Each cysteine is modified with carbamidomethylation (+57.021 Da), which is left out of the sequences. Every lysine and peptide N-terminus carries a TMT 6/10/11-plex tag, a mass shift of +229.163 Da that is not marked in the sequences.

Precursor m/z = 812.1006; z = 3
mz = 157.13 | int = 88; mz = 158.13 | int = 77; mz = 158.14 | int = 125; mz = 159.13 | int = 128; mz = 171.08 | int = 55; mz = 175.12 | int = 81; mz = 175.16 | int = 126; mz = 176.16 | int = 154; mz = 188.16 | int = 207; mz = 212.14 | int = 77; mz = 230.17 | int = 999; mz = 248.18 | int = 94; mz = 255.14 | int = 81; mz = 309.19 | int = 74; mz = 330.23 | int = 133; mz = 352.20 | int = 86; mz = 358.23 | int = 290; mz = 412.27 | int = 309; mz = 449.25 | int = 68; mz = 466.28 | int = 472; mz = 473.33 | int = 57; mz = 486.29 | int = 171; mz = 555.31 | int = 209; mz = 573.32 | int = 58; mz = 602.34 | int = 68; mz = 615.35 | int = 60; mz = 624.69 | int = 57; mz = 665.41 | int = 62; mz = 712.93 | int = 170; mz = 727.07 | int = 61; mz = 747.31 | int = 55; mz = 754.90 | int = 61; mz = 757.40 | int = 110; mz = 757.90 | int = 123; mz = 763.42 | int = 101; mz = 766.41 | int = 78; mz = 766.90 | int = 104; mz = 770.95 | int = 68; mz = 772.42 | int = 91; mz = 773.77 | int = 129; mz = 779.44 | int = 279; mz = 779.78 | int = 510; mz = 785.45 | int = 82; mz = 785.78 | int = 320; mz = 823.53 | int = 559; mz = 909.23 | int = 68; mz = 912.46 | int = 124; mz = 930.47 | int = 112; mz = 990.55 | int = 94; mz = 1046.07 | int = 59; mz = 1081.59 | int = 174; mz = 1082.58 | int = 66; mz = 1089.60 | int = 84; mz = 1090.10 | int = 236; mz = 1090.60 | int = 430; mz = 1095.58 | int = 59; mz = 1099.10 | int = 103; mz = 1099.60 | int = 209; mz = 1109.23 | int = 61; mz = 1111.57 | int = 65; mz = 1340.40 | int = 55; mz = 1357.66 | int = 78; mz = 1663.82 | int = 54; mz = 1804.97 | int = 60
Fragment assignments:
175.12: y1+
466.28: y4+
823.53: y5+
412.27: y5++
712.93: y8++
358.23: b1+
486.29: b2+
255.14: y2-NH3+
352.20: y3-NH3+
449.25: y4-NH3+
555.31: b3-H3PO4+
912.46: b6-H3PO4+
757.40: b9-H3PO4++
330.23: a1+
779.44: p-H3PO4+++
602.34: int. EDK
230.17: cleaved tag
757.90: b9-H3PO4++ isotope
779.78: p-H3PO4+++ isotope
ID: QQS[Phospho]IEDKEDKPPPR (very high)
Mods: phosphorylation on S3 | Elemental formula: C94[13C]12H176N24[15N]3O35P | Share of listed intensity explained: 51% | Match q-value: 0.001 | Source protein: Protein PRRC2B (PRRC2B, Q5JSZ5) | Taxon: Homo sapiens

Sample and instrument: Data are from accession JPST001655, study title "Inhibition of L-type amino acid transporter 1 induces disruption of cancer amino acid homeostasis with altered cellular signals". The sample is from Homo sapiens. Sample conditions: material: biliary tract cancer cells; strain: KKU-100; time: 30 min; extract: Fe(III)-IMAC phosphopeptide enrichment. Protein digestion was performed with trypsin. MS instrument: Q Exactive.